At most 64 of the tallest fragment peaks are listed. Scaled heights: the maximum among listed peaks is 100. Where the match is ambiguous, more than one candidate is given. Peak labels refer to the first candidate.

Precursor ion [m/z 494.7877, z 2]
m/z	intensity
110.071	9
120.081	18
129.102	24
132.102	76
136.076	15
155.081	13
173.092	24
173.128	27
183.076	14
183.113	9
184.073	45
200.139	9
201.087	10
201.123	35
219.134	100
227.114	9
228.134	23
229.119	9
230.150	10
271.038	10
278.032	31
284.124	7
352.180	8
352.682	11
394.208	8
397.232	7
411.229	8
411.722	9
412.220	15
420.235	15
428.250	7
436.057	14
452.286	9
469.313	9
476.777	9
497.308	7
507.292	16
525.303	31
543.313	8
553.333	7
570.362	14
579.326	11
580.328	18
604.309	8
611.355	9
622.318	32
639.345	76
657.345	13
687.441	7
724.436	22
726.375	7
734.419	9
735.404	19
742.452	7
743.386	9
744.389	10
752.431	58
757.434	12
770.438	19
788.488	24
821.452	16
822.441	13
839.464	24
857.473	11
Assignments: 132.102 [y1 +L] | 219.134 [y2 +S] | 687.441 [y6] | 788.488 [y7 +T] | 201.087 [b2 +EA] | 543.313 [b5 +TKI] | 770.438 [b7 +NL] | 857.473 [b8 +S] | 201.123 [y2-H2O] | 428.250 [y4-H2O] | 183.076 [b2-H2O] | 284.124 [b3-H2O] | 412.220 [b4-H2O] | 525.303 [b5-H2O] | 639.345 [b6-H2O] | 752.431 [b7-H2O] | 839.464 [b8-H2O] | 420.235 [b8-H2O²⁺] | 173.092 [a2] | 200.139 [IN-CO internal] | 228.134 [IN internal] | 230.150 [TK internal] | 469.313 [KINL internal]
Best hit: EATKINLSL
Assignment confidence: very strong, 99%
Next best: nothing close
Modified residues: none | Theoretical neutral mass: 987.5601 Da | Precursor error: +0.8 ppm | Matched intensity: 52% | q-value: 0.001 | Measured neutral mass: 987.561 Da | Residues whose order the peaks leave open: E1-A2, K4-I5, N6-L7

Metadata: The sample was obtained from Homo sapiens. A protease was not used on the sample before the peptides were measured. MS2 spectra: HCD, acquired on Orbitrap Fusion Lumos.